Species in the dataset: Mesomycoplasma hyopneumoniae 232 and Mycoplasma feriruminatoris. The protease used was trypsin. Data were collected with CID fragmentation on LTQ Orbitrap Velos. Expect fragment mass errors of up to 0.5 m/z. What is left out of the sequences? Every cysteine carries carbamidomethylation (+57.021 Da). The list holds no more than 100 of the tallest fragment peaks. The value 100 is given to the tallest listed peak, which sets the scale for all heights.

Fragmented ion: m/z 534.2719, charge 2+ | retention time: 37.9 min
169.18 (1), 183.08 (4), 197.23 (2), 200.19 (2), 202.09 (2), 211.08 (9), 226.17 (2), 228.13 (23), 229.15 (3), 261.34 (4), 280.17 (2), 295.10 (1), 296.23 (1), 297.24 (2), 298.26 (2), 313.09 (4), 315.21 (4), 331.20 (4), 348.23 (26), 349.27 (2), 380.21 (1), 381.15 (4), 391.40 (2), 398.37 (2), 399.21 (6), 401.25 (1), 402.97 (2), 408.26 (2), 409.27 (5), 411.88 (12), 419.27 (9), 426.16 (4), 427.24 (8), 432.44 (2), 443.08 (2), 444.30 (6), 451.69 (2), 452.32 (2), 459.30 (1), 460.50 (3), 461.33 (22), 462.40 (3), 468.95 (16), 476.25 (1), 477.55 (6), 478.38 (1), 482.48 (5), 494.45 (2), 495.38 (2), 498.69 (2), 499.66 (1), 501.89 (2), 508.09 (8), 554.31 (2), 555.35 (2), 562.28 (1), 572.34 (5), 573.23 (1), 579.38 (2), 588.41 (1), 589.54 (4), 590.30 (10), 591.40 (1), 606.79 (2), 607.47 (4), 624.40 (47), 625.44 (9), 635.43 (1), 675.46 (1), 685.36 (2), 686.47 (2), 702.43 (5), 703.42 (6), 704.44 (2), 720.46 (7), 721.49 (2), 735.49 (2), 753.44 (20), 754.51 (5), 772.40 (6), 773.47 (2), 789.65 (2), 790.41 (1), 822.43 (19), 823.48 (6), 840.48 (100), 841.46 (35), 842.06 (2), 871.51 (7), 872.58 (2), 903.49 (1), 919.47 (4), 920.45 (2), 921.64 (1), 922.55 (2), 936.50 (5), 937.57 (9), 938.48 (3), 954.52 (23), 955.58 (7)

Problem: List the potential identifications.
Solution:
#1 INSEYLSNK | firm, 99%

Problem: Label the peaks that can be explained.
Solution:
261.34  y(2)
348.23  y(3)
461.33  y(4)
624.40  y(5)
753.44  y(6)
840.48  y(7)
954.52  y(8)
228.13  b(2)
315.21  b(3)
720.46  b(6)
331.20  y(3)-NH3
822.43  y(7)-H2O
411.88  y(7)-H2O 2+
936.50  y(8)-H2O
937.57  y(8)-NH3
468.95  y(8)-H2O 2+
211.08  b(2)-NH3
297.24  b(3)-H2O
426.16  b(4)-H2O
427.24  b(4)-NH3
590.30  b(5)-NH3
702.43  b(6)-H2O
703.42  b(6)-NH3
200.19  a(2)
462.40  y(4) isotope
591.40  b(5)-NH3 isotope
625.44  y(5) isotope
704.44  b(6)-NH3 isotope
721.49  b(6) isotope
754.51  y(6) isotope
841.46  y(7) isotope
938.48  y(8)-NH3 isotope
955.58  y(8) isotope